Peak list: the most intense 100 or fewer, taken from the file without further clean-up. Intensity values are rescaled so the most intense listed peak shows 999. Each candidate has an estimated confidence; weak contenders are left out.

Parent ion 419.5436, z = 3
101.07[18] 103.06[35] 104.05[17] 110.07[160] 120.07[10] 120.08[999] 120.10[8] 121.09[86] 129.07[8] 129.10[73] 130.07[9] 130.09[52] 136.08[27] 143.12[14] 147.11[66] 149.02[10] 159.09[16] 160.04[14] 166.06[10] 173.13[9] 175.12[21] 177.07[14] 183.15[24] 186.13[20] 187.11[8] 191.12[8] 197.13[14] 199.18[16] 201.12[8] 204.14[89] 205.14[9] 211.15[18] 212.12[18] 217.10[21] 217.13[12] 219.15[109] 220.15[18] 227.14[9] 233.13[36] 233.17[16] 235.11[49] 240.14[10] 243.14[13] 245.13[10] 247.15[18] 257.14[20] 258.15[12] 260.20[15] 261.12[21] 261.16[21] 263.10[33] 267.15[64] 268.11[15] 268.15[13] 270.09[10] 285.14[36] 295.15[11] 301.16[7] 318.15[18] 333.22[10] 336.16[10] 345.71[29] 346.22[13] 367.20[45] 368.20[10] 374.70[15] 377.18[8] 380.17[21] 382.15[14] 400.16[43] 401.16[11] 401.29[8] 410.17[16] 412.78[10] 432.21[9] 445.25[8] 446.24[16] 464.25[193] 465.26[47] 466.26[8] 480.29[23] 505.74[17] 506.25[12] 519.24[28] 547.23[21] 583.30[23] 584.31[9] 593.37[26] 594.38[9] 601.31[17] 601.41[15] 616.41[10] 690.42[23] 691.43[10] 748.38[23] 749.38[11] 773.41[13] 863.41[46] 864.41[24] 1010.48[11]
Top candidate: VFFDFHPYGK 99%
Molecular formula: C64H81N13O14
Calculated monoisotopic mass: 1255.6026 Da
Precursor error: +5.1 ppm
Explained intensity: 77%
Bonds covered: 8 of 9
From protein: Phospholipid-transporting ATPase (DNF1, A0A1D8PJN3)
Species: Candida albicans
Precursor neutral mass: 1255.609 Da
Ions assigned: imm. F = 120.08, y4 = 464.25, imm. H = 110.07, a2 = 219.15, y2 = 204.14, imm. F isotope = 121.09, y1-H2O = 129.10, y1 = 147.11, int FF-CO = 267.15, y1-NH3 = 130.09, int FD-CO = 235.11, y4 isotope = 465.26, y7 = 863.41, y3 = 367.20, int DFH = 400.16, int FH = 285.14, int PY-CO = 233.13, int FD = 263.10, imm. Y = 136.08, y7 isotope = 864.41, y6 = 748.38, int PY = 261.12, int FDFH = 547.23, y2-H2O = 186.13, int FH-CO = 257.14, int PYG = 318.15, b2 = 247.15, a2 isotope = 220.15, y5 = 601.31, y8^2 = 505.74, int FFD = 410.17, y4-H2O = 446.24, y6^2 = 374.70, int FF-CO isotope = 268.15, y8^2 isotope = 506.25, int DFH isotope = 401.16, y8 = 1010.48, y6 isotope = 749.38, int FF = 295.15, y3 isotope = 368.20, y7^2 = 432.21, y2 isotope = 205.14, y2-NH3 = 187.11, y4 2nd isotope = 466.26, y5^2 = 301.16

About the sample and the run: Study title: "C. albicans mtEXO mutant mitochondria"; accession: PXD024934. Sample: Candida albicans. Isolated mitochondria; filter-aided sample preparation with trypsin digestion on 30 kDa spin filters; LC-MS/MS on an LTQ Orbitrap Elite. The sample: material: isolated mitochondria; extract: FASP trypsin digest. Digestion enzyme: trypsin. Setup: LTQ Orbitrap Elite, HCD.